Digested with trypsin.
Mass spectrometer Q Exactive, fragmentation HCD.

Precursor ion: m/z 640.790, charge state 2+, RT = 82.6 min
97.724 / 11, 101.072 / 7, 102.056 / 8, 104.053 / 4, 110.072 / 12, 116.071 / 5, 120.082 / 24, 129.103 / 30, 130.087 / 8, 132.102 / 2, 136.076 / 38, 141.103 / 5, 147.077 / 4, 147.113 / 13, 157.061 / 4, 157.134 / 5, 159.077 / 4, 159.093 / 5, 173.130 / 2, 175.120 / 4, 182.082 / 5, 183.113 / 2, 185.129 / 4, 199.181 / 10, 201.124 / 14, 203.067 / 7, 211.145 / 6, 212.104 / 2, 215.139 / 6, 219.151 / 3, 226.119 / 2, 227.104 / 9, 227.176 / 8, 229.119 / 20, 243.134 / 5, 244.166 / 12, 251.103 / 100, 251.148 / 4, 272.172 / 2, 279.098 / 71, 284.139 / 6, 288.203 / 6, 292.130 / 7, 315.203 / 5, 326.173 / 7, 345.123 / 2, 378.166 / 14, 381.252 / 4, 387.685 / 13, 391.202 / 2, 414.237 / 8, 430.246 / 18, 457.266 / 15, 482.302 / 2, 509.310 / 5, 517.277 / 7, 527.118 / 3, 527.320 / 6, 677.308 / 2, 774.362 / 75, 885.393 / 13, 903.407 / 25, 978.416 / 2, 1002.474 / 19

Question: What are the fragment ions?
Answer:
ion	m/z
y1	147.113
y3	430.246
y4	517.277
y5	677.308
y6	774.362
y6(2+)	387.685
y7	903.407
y8	1002.474
b2	279.098
b3	378.166
y1-H2O	129.103
y1-NH3	130.087
y7-H2O	885.393
a2	251.103
int. VE-CO	201.124
int. EP	227.104
int. VE	229.119
int. PW	284.139
int. VEP	326.173
int. PC(cam)S	345.123
imm. E	102.056
imm. Y	136.076
imm. W	159.093

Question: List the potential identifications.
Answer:
1. DYVEPC(cam)SPWK (99%)